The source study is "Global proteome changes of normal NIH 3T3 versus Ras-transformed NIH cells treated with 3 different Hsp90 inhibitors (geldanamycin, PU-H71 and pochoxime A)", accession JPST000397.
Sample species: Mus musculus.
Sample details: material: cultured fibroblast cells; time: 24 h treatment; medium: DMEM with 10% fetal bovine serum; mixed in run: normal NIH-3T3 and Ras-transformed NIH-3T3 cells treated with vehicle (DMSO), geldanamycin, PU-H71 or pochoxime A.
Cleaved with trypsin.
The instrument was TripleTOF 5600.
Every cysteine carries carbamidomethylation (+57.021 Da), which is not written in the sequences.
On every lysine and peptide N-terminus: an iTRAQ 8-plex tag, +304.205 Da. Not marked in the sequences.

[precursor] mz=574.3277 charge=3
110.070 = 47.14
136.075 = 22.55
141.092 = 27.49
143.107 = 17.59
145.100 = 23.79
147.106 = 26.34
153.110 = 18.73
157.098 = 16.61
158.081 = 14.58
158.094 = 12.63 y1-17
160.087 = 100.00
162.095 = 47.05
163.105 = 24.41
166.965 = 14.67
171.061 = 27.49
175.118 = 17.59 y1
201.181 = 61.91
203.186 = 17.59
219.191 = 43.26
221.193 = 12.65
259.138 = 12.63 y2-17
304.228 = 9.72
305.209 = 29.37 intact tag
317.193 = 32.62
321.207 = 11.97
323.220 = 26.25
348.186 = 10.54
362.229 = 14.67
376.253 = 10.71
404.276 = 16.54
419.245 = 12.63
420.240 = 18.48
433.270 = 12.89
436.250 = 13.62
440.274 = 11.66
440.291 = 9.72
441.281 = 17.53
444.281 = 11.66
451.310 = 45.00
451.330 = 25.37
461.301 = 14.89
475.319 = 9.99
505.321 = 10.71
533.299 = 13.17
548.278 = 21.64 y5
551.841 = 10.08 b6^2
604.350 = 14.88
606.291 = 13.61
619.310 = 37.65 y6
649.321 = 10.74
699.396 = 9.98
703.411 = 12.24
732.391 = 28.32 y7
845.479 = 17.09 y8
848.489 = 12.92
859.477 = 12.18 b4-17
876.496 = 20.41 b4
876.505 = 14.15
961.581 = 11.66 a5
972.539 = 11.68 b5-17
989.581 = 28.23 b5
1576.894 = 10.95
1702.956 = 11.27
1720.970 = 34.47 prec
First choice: RWTQLLANSATR, probability 0.90
Modifications: only the fixed ones | Elemental formula: C68[13C]7H125N24[15N]O21 | Cleavages seen: 5 of 11 | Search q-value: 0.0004 | From protein: Spectrin alpha chain, non-erythrocytic 1 (Sptan1, P16546)